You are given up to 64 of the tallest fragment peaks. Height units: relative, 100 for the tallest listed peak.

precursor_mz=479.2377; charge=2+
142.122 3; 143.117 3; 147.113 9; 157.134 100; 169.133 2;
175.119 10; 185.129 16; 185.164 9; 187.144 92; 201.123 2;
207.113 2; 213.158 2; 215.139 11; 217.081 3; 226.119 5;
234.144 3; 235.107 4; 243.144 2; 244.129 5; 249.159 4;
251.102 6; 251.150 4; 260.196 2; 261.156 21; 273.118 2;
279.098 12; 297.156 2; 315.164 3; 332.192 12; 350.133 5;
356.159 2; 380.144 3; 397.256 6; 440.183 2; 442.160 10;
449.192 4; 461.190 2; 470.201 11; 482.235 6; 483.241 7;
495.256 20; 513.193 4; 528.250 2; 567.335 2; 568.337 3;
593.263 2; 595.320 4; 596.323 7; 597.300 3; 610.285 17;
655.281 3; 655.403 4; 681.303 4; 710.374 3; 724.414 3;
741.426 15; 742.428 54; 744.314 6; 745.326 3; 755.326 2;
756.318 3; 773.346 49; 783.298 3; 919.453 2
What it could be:
1. AIYDYANK [very strong]
PTMs: none
Monoisotopic mass: 956.4603 Da
Bonds covered: 6 of 7
Source protein: Apolipoprotein B-100 (Apob, E9Q414)
Position in protein: 4045-4052
Measured neutral mass: 956.461 Da
Order not shown by the fragments: A1-I2
Fragment matches: 157.134 [a2], 773.346 [y6], 261.156 [y2], 495.256 [y4], 610.285 [y5], 185.129 [b2], 279.098 [internal YD], 332.192 [y3], 442.160 [internal YDY], 147.113 [y1], 251.102 [internal YD-CO], 350.133 [internal DYA], 244.129 [y2-NH3], 235.107 [internal YA], 756.318 [y6-NH3], 315.164 [y3-NH3], 243.144 [y2-H2O], 207.113 [internal YA-CO], 593.263 [y5-NH3]

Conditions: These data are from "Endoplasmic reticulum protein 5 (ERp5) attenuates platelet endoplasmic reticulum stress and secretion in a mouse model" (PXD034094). The sample originates from Mus musculus. Sample details: genotype: wild type; material: platelet releasate; treatment: thrombin 0.5 U/ml; time: 5 min; sex: male. Digestion was done with trypsin. Acquired on Q Exactive HF with HCD.